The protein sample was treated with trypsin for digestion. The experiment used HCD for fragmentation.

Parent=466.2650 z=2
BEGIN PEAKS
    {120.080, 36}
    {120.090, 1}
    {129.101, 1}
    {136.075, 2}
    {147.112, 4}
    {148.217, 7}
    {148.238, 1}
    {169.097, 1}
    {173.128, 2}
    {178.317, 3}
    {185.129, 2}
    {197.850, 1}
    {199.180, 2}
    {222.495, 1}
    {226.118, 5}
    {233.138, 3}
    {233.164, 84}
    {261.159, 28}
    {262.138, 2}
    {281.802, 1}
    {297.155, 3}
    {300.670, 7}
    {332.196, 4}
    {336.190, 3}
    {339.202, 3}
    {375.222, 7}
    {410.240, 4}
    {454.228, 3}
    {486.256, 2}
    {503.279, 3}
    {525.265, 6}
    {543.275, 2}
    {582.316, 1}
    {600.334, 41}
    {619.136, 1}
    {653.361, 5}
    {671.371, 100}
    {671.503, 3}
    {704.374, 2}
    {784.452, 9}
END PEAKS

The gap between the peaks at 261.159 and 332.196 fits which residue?
The match is alanine (A): gap 71.037, residue mass 71.037.

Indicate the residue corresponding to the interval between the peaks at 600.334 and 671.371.
Subtraction gives 71.037, which matches the residue mass of alanine (A) (71.037).

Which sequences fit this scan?
* FIAPQLDK (prob. 99%)

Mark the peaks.
120.080 imm(F), 129.101 y1-H2O+, 147.112 y1+, 169.097 int. AP, 185.129 int. IA, 226.118 int. PQ, 233.164 a2+, 261.159 b2+, 262.138 y2+, 297.155 int. APQ, 300.670 y5++, 332.196 b3+, 336.190 y6++, 339.202 int. PQL, 375.222 y3+, 410.240 int. IAPQ, 454.228 int. PQLD, 486.256 y4-NH3+, 503.279 y4+, 582.316 y5-H2O+, 600.334 y5+, 653.361 b6-NH3+, 671.371 y6+, 784.452 y7+

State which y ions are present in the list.
y1, y2, y3, y4, y5, y6 and y7.

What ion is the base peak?
m/z: 671.371 | Ion: y6+ | Description: the last 6 residues (APQLDK), charge 1+

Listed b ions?
b2 and b3.